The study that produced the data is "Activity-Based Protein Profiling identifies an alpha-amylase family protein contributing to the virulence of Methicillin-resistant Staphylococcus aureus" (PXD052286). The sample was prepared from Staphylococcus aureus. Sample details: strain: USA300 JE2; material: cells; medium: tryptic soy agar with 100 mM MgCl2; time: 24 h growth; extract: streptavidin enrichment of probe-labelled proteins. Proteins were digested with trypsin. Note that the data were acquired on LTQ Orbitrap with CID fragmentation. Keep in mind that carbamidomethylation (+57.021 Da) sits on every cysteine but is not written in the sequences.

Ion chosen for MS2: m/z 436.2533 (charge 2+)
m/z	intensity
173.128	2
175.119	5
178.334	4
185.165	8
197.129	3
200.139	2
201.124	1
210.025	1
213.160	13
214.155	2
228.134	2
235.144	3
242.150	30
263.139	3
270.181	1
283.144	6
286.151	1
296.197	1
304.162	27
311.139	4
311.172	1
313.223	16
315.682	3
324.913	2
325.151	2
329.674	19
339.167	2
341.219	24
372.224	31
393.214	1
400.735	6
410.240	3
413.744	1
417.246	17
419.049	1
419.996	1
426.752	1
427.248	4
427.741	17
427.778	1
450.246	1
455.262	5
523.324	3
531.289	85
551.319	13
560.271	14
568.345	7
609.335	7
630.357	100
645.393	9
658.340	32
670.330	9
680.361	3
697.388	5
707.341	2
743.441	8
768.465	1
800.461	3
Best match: AGIVNLER, probability 0.99
Monoisotopic mass: 870.4923 Da
Precursor error: -0.3 ppm
Bond coverage: 7 of 7
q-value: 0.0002
From protein: Formate--tetrahydrofolate ligase (fhs, Q99TD2)
Species: Staphylococcus aureus
Measured neutral mass: 870.492 Da
Order taken from the database: none
Fragment matches:
175.119 → y1
304.162 → y2
417.246 → y3
531.289 → y4
630.357 → y5
315.682 → y5^2
743.441 → y6
372.224 → y6^2
800.461 → y7
400.735 → y7^2
242.150 → b3
341.219 → b4
455.262 → b5
568.345 → b6
697.388 → b7
286.151 → y2-H2O
551.319 → b6-NH3
680.361 → b7-NH3
214.155 → a3
313.223 → a4
427.248 → p-H2O^2
427.741 → p-NH3^2
185.165 → internal IV-CO
200.139 → internal NL-CO
213.160 → internal IV
228.134 → internal NL
270.181 → internal GIV